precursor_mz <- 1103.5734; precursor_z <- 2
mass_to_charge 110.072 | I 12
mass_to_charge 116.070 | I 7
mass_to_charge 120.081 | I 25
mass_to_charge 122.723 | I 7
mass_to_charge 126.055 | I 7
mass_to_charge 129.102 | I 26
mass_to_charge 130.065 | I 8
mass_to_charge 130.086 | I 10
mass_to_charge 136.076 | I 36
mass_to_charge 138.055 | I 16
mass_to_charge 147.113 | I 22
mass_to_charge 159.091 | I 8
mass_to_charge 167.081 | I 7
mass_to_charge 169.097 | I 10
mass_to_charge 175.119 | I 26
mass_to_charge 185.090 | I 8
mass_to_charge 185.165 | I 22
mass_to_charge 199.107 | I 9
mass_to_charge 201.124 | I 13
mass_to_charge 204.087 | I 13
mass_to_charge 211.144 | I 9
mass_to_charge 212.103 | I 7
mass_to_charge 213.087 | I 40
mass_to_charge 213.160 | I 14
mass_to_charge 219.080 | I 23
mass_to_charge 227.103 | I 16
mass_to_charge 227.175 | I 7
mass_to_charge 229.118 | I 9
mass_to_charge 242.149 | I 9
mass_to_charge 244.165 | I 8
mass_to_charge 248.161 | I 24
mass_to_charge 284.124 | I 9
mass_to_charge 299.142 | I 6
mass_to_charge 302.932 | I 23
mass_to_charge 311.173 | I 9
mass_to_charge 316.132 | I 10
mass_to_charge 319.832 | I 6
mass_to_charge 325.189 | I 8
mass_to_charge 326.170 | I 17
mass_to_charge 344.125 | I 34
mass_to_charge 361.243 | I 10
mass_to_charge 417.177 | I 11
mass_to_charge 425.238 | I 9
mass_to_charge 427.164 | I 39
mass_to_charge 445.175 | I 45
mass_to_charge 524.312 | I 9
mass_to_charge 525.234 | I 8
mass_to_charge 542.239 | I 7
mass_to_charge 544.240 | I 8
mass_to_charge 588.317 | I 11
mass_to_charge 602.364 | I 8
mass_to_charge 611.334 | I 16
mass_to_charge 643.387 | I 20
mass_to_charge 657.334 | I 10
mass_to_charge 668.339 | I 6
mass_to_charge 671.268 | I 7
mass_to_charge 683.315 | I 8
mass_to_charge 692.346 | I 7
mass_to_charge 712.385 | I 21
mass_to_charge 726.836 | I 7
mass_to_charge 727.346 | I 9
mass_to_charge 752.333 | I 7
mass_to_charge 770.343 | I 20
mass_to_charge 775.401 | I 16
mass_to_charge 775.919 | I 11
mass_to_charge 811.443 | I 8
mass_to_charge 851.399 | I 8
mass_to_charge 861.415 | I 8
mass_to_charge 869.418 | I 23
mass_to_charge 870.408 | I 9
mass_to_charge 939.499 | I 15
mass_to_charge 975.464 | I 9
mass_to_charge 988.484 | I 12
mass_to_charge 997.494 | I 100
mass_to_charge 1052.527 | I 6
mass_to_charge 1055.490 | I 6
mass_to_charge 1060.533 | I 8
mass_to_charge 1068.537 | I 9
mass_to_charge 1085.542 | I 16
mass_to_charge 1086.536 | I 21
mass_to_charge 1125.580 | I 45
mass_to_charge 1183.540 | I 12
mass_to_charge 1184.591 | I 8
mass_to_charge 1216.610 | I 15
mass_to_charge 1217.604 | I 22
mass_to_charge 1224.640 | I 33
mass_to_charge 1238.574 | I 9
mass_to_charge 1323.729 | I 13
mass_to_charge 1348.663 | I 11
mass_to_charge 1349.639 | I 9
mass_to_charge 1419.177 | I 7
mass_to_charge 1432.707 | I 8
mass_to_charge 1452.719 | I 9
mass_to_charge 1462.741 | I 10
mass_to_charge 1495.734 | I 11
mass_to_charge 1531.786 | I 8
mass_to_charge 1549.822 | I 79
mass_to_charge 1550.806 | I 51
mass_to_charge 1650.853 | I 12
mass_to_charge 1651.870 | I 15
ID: LVPN(deam)MTPEVVGEQVTSYLTK (prob. 98%)
Modifications: deamidation on N4; Elemental formula: C98H160N22O33S; Theoretical neutral mass: 2205.1239 Da; Precursor mass error: +3.8 ppm; Intensity explained: 45%; Backbone bonds with an ion: 16 of 19; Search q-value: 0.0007; Source protein: Cytosolic non-specific dipeptidase (CNDP2, Q96KP4); Position in protein: 344-363; Order taken from the database: L1-V2, P3-N4, P7-E8
Marked peaks:
m/z 997.494: y18++
m/z 1549.822: y14+
m/z 1125.580: y10+
m/z 445.175: internal PN(deam)MT
m/z 136.076: imm Y
m/z 344.125: internal PN(deam)M
m/z 1224.640: y11+
m/z 129.102: y1-H2O+
m/z 248.161: y2+
m/z 185.165: a2+
m/z 147.113: y1+
m/z 712.385: y6+
m/z 326.170: internal PEV
m/z 775.401: y14++
m/z 611.334: y5+
m/z 939.499: y8+
m/z 1651.870: y15+ iso1
m/z 213.160: b2+
m/z 1323.729: y12+
m/z 1650.853: y15+
m/z 988.484: y18-H2O++
m/z 361.243: y3+
m/z 130.086: y1-NH3+
m/z 657.334: b6+
m/z 425.238: b4+
m/z 1068.537: y9+
m/z 524.312: y4+
m/z 1531.786: y14-H2O+
m/z 811.443: y7+
m/z 671.268: internal PN(deam)MTPE

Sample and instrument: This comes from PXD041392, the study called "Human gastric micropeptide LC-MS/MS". The material is from Homo sapiens. Sample conditions: extract: 3-10 kDa ultrafiltration fraction. The protein sample was treated with trypsin for digestion. Fragmentation: HCD; instrument: Orbitrap Fusion Lumos.